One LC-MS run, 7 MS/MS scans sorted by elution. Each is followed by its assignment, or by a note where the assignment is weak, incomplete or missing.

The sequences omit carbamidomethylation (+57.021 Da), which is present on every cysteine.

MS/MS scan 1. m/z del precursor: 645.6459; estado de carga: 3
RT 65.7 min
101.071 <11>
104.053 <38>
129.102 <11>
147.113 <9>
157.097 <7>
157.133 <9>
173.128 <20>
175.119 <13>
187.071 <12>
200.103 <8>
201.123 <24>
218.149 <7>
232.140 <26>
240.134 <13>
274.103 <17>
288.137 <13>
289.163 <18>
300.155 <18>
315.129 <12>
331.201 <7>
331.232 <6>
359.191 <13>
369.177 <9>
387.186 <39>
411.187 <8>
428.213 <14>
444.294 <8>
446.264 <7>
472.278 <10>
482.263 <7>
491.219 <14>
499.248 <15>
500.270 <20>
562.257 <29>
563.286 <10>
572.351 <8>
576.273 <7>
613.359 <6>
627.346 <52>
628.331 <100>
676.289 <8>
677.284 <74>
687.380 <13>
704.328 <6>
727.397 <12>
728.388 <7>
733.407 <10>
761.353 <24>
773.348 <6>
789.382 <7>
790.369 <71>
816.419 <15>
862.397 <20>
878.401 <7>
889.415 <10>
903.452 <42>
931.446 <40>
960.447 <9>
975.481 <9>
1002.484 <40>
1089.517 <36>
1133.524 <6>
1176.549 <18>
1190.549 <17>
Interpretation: KMDDITSAIAQGQENSAR
Estimated confidence: high, 90%
Calculated mass: 1933.9164 Da
Intensity explained: 13%
Measured neutral mass: 1933.916 Da
Peak annotations: imm M 104.053, y7 761.353, b8 862.397, y1 175.119, imm Q 101.071, y8 889.415, y9 960.447, b9 975.481, y5 576.273, b7-H2O 773.348, b6 704.328
Likely also present: VGMADEDQIVGR [z=2] - b2 157.097, y2 232.140, b3 288.137, y4 444.294, y5 572.351, y6 687.380, y7 816.419, y8 931.446, y9 1002.484, y10 1133.524, y11 1190.549

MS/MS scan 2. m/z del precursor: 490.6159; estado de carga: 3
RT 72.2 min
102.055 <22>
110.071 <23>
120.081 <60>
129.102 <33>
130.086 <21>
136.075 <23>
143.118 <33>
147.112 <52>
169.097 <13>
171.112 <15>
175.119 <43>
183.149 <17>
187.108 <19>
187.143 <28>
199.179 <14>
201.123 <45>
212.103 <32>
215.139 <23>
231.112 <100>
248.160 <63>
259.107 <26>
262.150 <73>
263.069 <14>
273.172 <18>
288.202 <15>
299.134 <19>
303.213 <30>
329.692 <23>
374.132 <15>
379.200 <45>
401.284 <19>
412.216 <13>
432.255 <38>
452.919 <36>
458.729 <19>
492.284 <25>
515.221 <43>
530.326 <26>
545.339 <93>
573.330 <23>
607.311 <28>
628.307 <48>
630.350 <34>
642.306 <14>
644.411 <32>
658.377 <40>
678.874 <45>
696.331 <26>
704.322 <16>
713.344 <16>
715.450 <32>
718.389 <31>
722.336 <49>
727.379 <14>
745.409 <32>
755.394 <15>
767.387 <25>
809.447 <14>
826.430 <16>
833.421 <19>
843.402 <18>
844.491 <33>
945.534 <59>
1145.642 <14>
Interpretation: IPNSITEAVLEKR
Estimated confidence: very high, 99%
Calculated mass: 1468.8249 Da
Intensity explained: 33%
Measured neutral mass: 1468.826 Da
Peak annotations: y4 545.339, y8 945.534, y12(2+) 678.874, y1 175.119, y3 432.255, y12(3+) 452.919, y11(2+) 630.350, y7 844.491, y5 644.411, y6 715.450, y2 303.213, y10(2+) 573.330, imm E 102.055, internal PNS 299.134, y4(2+) 273.172, a2 183.149, b8 826.430, b7 755.394, internal PNSITE 642.306, y10 1145.642, b4 412.216
Likely also present: M(+15.99)DGMELLR [z=2] - b2 263.069, y2 288.202, y3 401.284, y4 530.326, y6 718.389, y7 833.421

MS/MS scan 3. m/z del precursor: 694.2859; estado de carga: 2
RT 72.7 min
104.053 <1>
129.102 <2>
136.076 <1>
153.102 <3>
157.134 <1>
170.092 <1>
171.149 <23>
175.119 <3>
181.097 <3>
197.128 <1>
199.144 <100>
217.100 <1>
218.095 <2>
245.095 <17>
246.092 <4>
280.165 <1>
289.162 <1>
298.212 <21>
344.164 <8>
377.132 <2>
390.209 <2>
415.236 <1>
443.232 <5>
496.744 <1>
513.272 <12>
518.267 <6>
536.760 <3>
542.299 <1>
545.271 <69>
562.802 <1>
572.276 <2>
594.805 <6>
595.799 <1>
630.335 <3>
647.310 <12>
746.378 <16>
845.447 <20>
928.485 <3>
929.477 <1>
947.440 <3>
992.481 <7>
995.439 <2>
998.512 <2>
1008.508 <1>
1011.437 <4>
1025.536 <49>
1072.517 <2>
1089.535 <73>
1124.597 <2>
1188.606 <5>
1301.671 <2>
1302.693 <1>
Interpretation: NMMPSGM(+15.99)YPGMR
Estimated confidence: moderate, 70%
Alternatives: NMMPSGMYPGM(+15.99)R - very low, 20%
Too few site-determining ions to place the modification firmly.
Measured neutral mass: 1386.557 Da
Peak annotations (first sequence): y9 1011.437, b2 246.092, y9-CH4SO 947.440, y1 175.119, a2 218.095, b3 377.132, imm M 104.053, imm Y 136.076

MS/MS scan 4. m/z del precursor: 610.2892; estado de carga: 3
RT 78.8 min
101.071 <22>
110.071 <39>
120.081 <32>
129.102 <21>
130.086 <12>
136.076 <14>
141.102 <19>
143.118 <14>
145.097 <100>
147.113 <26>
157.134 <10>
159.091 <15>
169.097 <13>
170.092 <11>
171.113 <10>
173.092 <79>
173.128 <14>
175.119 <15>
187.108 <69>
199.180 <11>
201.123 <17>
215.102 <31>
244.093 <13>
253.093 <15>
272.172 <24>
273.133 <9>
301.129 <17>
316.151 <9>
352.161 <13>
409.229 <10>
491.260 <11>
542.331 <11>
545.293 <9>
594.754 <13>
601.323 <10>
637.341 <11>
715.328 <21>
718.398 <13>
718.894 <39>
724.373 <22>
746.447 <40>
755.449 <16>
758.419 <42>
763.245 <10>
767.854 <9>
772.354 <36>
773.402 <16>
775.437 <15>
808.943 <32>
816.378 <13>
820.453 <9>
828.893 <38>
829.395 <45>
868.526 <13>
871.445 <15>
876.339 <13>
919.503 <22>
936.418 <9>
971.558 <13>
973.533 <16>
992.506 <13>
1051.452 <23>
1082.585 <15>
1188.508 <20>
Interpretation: TALNGALHDAMQDGTWK
Estimated confidence: high, 90%
Calculated mass: 1827.8574 Da
Intensity explained: 39%
Measured neutral mass: 1827.846 Da
Peak annotations: a2 145.097, b2 173.092, y15(2+)+i 829.395, imm H 110.071, y15(2+) 828.893, y14(2+) 772.354, y1 147.113, y9 1051.452, imm Q 101.071, y1-H2O 129.102, y13(2+) 715.328, y10 1188.508, imm W 159.091, y10(2+) 594.754, y1-NH3 130.086, y4 491.260, y8 936.418

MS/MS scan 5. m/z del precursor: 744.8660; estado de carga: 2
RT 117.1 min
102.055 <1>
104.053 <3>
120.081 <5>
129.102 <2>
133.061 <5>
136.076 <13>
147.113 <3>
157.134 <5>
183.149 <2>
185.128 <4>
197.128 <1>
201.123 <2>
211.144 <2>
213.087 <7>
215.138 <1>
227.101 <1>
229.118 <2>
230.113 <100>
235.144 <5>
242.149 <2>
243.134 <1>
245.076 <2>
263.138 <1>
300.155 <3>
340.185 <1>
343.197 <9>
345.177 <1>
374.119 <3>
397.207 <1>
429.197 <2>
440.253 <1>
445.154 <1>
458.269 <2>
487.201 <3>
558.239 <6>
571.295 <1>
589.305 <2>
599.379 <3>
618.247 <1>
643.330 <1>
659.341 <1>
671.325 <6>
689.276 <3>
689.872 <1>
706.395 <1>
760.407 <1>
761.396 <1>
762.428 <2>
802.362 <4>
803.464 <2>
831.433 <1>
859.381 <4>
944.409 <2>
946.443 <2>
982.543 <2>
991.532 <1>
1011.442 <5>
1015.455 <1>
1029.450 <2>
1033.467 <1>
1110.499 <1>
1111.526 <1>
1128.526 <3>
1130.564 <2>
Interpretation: AIDEELMGSTVLPN
Estimated confidence: very high, 99%
Calculated mass: 1487.7178 Da
Intensity explained: 70%
Measured neutral mass: 1487.717 Da
Peak annotations: y2 230.113, y3 343.197, y2-NH3 213.087, b5 558.239, b6 671.325, y1 133.061, a2 157.134, b2 185.128, b8 859.381, b7 802.362, imm M 104.053, internal DEE 374.119, internal IDEE 487.201, b11-H2O 1128.526, b3 300.155, b10-H2O 1029.450, internal LP 211.144, b4 429.197, internal ID 229.118, internal TV 201.123, internal LP-CO 183.149, internal DE 245.076, a6 643.330, internal EL-CO 215.138, internal GSTV 345.177, internal EL 243.134, imm E 102.055

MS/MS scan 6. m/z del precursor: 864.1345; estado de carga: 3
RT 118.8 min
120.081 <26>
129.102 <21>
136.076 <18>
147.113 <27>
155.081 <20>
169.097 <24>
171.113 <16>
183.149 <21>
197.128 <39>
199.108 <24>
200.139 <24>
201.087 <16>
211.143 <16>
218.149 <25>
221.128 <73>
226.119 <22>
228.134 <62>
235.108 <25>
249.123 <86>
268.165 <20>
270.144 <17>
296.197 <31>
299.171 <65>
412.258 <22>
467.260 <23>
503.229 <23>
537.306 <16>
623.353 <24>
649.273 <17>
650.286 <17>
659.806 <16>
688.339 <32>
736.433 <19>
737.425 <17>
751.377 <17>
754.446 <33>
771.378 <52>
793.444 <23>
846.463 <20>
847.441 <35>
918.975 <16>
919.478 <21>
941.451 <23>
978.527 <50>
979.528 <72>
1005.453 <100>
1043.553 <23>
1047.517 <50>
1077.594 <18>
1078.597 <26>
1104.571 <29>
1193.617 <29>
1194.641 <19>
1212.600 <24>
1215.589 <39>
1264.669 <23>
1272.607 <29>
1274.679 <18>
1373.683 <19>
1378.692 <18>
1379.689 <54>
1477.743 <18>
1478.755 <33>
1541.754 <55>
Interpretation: NLAISVGVPVVPATGPLPEDM(+15.99)AEVAK
Estimated confidence: high, 90%
Calculated mass: 2589.3724 Da
Intensity explained: 40%
Measured neutral mass: 2589.382 Da
Peak annotations: y9 1005.453, b3 299.171, b2 228.134, y15 1541.754, y15(2+) 771.378, y11 1215.589, b8 754.446, internal VPV 296.197, y12 1272.607, y1 147.113, y2 218.149, a2 200.139, y9(2+) 503.229, y9-CH4SO 941.451, b4 412.258, y18(2+)+i 919.478, y1-H2O 129.102, internal VPA 268.165, b8-H2O 736.433, y15-CH4SO 1477.743, b8-NH3 737.425, internal PAT 270.144, y18(2+) 918.975, internal PATGPL 537.306

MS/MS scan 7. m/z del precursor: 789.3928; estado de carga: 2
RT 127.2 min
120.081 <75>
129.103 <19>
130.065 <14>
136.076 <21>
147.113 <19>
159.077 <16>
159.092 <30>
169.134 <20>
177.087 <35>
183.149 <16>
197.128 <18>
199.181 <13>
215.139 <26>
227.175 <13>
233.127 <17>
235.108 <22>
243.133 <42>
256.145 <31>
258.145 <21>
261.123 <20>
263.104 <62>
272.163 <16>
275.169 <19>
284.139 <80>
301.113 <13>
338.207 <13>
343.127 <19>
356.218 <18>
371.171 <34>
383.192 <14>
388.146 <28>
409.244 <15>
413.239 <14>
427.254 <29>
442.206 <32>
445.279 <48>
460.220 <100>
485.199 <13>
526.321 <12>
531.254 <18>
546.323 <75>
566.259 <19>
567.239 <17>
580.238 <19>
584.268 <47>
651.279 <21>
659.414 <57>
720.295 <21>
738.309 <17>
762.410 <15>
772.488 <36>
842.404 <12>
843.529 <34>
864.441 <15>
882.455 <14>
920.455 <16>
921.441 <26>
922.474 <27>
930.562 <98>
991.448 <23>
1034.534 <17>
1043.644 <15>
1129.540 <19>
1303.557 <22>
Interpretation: ELIAVSASEFAPWSA
Estimated confidence: very high, 99%
Calculated mass: 1576.7773 Da
Intensity explained: 30%
Measured neutral mass: 1576.771 Da
Peak annotations: y4 460.220, imm F 120.081, b2 243.133, y2 177.087, internal PWS 371.171, y4-H2O 442.206, imm W 159.092, b4 427.254, a2 215.139, internal AVS 258.145, b3 356.218, y5 531.254, y2-H2O 159.077, b4-H2O 409.244, b9-H2O 882.455, b3-H2O 338.207, b5 526.321
Likely also present: ADNSPVPYFGDASISALLTGLQK [z=3] - y1 147.113, y2 275.169, b3 301.113, b4 388.146, y4 445.279, b5 485.199, y5 546.323, b6 584.268, y7 772.488, y8 843.529, y9 930.562, b9 991.448, y10 1043.644

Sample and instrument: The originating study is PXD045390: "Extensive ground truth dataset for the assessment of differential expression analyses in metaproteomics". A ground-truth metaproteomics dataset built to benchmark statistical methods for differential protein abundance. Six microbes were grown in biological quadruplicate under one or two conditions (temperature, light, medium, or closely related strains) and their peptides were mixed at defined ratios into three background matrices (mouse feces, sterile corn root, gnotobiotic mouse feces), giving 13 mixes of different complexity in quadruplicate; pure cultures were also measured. Proteins were cut into peptides with trypsin. Instrument: Orbitrap Exploris 480, HCD.